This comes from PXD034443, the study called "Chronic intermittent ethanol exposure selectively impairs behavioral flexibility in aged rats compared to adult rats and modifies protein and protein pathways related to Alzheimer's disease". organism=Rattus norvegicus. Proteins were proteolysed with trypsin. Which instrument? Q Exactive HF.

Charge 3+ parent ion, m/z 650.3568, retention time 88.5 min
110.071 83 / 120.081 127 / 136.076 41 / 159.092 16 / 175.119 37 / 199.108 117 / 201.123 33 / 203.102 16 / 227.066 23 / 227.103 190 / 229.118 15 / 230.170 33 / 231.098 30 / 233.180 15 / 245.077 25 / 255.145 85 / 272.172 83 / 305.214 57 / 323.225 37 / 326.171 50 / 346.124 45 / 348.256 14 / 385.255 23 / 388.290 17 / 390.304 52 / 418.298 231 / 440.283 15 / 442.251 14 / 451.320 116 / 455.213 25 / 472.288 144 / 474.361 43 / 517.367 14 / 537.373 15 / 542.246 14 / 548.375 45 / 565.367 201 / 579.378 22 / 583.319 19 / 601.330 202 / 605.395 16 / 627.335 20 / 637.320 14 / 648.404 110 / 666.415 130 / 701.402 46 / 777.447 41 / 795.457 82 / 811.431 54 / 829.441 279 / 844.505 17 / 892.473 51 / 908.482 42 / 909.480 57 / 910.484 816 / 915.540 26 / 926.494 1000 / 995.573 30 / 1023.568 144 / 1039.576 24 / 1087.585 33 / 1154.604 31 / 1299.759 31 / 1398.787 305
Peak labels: y1 +R at 175.119, y2 +P at 272.172, y3 +L at 385.255, y4 +S at 472.288, y5 +E at 601.330, y7 +EV at 829.441, y8 +P at 926.494, y9 +L at 1039.576, y10 +D at 1154.604, b1 +[TMTpro]-I at 418.298, b2 +F at 565.367, b3 +T at 666.415, b4 +E at 795.457, b5 +D at 910.484, b6 +L at 1023.568, y2-NH3 at 255.145, y5-H2O at 583.319, y7-H2O at 811.431, y8-H2O at 908.482, b3-H2O at 648.404, b4-H2O at 777.447, b5-H2O at 892.473, a1 at 390.304, a2 at 537.373, a6 at 995.573, int(PE-CO) at 199.108, int(SL) at 201.123, int(TE-CO) at 203.102, int(ED-H2O) at 227.066, int(PE) at 227.103, int(DL) at 229.118, int(TE) at 231.098, int(ED) at 245.077, int(DLP) at 326.171, int(TED) at 346.124, int(EDLP) at 455.213, int(PEVES) at 542.246, imm(F) at 120.081, intact tag at 305.214
Match: [TMTpro]-IFTEDLPEVESLPR
Estimated confidence: confident, 99%
Not ruled out: none found
Modifications: a TMTpro tag on the N-terminus | Explained intensity: 81% | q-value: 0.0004 | Source protein: VPS39 subunit of HOPS complex (Vps39, A0A0G2KA50) | Protein positions: 570-583 | Neutral mass: 1948.049 Da | Residues the ladder does not order: E8-V9